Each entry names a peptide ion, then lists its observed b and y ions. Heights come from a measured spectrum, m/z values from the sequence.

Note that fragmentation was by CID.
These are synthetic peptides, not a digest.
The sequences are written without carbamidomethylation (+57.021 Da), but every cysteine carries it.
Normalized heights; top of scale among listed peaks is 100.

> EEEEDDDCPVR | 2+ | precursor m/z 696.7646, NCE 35
259.09 13 b2
274.19 3 y2
371.24 100 y3
388.14 4 b3
438.68 1 y7(2+)
503.20 6 y8(2+)
517.18 5 b4
531.27 50 y4
567.72 17 y9(2+)
632.20 10 b5
646.30 32 y5
747.23 6 b6
761.32 44 y6
862.26 14 b7
876.35 66 y7
1005.39 42 y8
1022.29 15 b8
1134.44 21 y9
1218.41 13 b10

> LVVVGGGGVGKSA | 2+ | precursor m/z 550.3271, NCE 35
177.09 12 y2
213.16 27 b2
288.16 7 y7(2+)
305.18 4 y3
312.23 36 b3
345.18 2 y9(2+)
362.20 18 y4
394.72 3 y10(2+)
411.30 27 b4
444.25 32 y11(2+)
461.27 10 y5
462.29 24 b11(2+)
468.32 16 b5
493.79 13 y12(2+)
505.80 100 b12(2+)
518.29 22 y6
525.34 16 b6
575.31 7 y7
582.36 5 b7
632.34 19 y8
639.38 6 b8
689.36 70 y9
738.45 34 b9
788.43 46 y10
795.47 11 b10
887.49 67 y11
923.57 61 b11
986.56 1 y12
1010.60 3 b12

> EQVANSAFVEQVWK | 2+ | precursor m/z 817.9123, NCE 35
258.11 7 b2
333.19 26 y2
357.18 7 b3
428.21 5 b4
432.26 13 y3
468.25 2 y7(2+)
503.77 2 y8(2+)
542.26 13 b5
547.29 1 y9(2+)
560.32 44 y4
604.31 3 y10(2+)
629.29 10 b6
639.83 6 y11(2+)
689.36 96 y5
700.33 14 b7
753.39 11 y13(2+)
788.43 79 y6
847.39 12 b8
935.50 100 y7
946.46 17 b9
1006.54 66 y8
1075.51 22 b10
1093.57 66 y9
1203.56 11 b11
1207.61 56 y10
1278.65 50 y11
1302.63 23 b12
1377.72 33 y12
1488.71 13 b13

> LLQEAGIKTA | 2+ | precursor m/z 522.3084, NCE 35
191.10 43 y2
227.18 21 b2
319.20 76 y3
355.23 14 b3
409.22 39 y8(2+)
427.26 12 b8(2+)
432.28 9 y4
465.77 10 y9(2+)
477.78 100 b9(2+)
484.28 15 b4
489.30 40 y5
555.31 25 b5
560.34 25 y6
612.34 13 b6
689.38 32 y7
725.42 97 b7
817.44 51 y8
853.51 75 b8
930.53 2 y9
954.56 3 b9

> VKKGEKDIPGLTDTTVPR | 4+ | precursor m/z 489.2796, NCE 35
175.12 2 y1
272.17 13 y2
287.17 3 y5(2+)
335.72 6 b6(2+)
344.68 2 y6(2+)
371.24 12 y3
389.24 10 b11(3+)
393.23 1 b7(2+)
395.21 5 y7(2+)
422.92 20 b12(3+)
449.77 6 b8(2+)
451.75 2 y8(2+)
461.26 19 b13(3+)
471.60 1 y13(3+)
472.29 10 y4
480.26 100 y9(2+)
494.94 21 b14(3+)
498.30 1 b9(2+)
514.61 2 y14(3+)
526.81 2 b10(2+)
528.79 21 y10(2+)
533.62 1 y15(3+)
542.33 1 b5
561.65 9 b16(3+)
573.34 7 y5
576.32 2 y16(3+)
583.35 16 b11(2+)
585.33 5 y11(2+)
594.00 2 b17(3+)
619.01 2 y17(3+)
633.87 13 b12(2+)
670.42 6 b6
688.36 3 y6
691.39 9 b13(2+)
741.91 3 b14(2+)
771.41 2 y14(2+)
792.44 3 b15(2+)

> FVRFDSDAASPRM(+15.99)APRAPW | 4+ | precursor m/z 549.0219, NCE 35
205.10 3 y1
247.14 1 b2
333.17 2 b5(2+)
376.69 2 b6(2+)
395.54 2 y10(3+)
403.25 1 b3
419.22 2 y11(3+)
434.20 9 b7(2+)
442.90 3 y12(3+)
469.72 13 b8(2+)
481.24 2 y13(3+)
505.24 7 b9(2+)
510.25 2 y14(3+)
523.25 2 b14(3+)
529.29 4 y4
592.80 36 y10(2+)
626.34 4 y5
628.32 44 y11(2+)
631.31 8 b17(3+)
649.65 6 y17(3+)
663.84 100 y12(2+)
665.34 7 b5
682.67 4 y18(3+)
721.35 9 y13(2+)
752.37 3 b6
764.87 2 y14(2+)
867.40 4 b7
938.44 2 b8

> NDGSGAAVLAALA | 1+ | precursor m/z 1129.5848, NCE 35
557.37 2 y6
672.29 6 b8
785.38 6 b9
856.42 15 b10
927.45 50 b11
1040.54 100 b12

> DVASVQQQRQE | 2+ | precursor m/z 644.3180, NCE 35
215.10 16 b2
276.12 15 y2
286.14 21 b3
373.17 14 b4
408.70 6 y6(2+)
432.22 78 y3
458.24 2 y7(2+)
472.24 20 b5
501.75 30 y8(2+)
506.76 16 b9(2+)
537.27 100 y9(2+)
560.28 51 y4
570.79 89 b10(2+)
586.80 11 y10(2+)
600.30 27 b6
688.34 50 y5
728.36 27 b7
816.40 89 y6
856.42 39 b8
915.46 21 y7
1002.50 38 y8
1012.52 56 b9
1073.53 7 y9
1140.58 3 b10

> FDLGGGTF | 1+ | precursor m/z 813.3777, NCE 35
263.10 1 b2
324.16 1 y3
376.19 1 b3
381.18 2 y4
433.21 5 b4
438.20 13 y5
490.23 11 b5
547.25 22 b6
551.28 47 y6
648.30 100 b7
666.31 4 y7